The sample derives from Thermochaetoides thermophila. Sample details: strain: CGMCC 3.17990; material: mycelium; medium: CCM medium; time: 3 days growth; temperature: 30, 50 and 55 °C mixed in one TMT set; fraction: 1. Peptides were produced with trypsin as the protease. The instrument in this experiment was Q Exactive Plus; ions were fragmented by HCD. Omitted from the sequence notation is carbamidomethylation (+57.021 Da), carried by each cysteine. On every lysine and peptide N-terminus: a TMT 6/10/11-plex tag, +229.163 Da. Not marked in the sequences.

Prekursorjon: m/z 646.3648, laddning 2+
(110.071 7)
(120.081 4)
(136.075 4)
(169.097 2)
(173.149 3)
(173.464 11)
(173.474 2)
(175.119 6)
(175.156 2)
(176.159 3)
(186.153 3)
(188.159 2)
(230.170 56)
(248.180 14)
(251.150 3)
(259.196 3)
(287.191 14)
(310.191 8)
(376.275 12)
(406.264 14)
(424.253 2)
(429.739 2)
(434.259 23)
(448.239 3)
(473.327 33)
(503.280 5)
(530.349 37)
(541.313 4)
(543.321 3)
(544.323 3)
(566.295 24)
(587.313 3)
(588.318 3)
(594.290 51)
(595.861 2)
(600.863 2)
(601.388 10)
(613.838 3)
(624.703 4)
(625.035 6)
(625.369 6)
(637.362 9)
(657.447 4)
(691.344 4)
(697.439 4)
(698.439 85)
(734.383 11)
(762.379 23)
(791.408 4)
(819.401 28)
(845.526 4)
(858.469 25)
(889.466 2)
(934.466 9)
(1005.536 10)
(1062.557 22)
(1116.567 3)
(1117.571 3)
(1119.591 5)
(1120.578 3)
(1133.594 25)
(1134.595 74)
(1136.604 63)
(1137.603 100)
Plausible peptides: {"GFCPAGPK": 0.99}
Mods: only the fixed ones; Formula: C53[13C]8H96N12[15N]2O14S; Precursor mass error: -0.8 ppm; Cleavages seen: 7 of 7; Protein match: mRNA 3'-end-processing protein (CTHT_0059230, G0SD77); Location: 162-169; Species: Chaetomium thermophilum; Observed mass: 1290.715 Da
Annotation:
(110.071 7) [?]
(120.081 4) [imm(F)]
(136.075 4) [?]
(169.097 2) [int PA]
(173.149 3) [?]
(173.464 11) [?]
(173.474 2) [?]
(175.119 6) [?]
(175.156 2) [?]
(176.159 3) [?]
(186.153 3) [?]
(188.159 2) [?]
(230.170 56) [intact tag]
(248.180 14) [?]
(251.150 3) [?]
(259.196 3) [a1]
(287.191 14) [b1]
(310.191 8) [?]
(376.275 12) [y1]
(406.264 14) [a2]
(424.253 2) [?]
(429.739 2) [y6²⁺]
(434.259 23) [b2]
(448.239 3) [?]
(473.327 33) [y2]
(503.280 5) [?]
(530.349 37) [y3]
(541.313 4) [?]
(543.321 3) [?]
(544.323 3) [?]
(566.295 24) [a3]
(587.313 3) [?]
(588.318 3) [?]
(594.290 51) [b3]
(595.861 2) [?]
(600.863 2) [?]
(601.388 10) [y4]
(613.838 3) [?]
(624.703 4) [?]
(625.035 6) [?]
(625.369 6) [?]
(637.362 9) [precursor-H2O²⁺]
(657.447 4) [?]
(691.344 4) [b4]
(697.439 4) [?]
(698.439 85) [y5]
(734.383 11) [a5]
(762.379 23) [b5]
(791.408 4) [a6]
(819.401 28) [b6]
(845.526 4) [?]
(858.469 25) [y6]
(889.466 2) [?]
(934.466 9) [?]
(1005.536 10) [y7]
(1062.557 22) [?]
(1116.567 3) [?]
(1117.571 3) [?]
(1119.591 5) [?]
(1120.578 3) [?]
(1133.594 25) [?]
(1134.595 74) [?]
(1136.604 63) [?]
(1137.603 100) [?]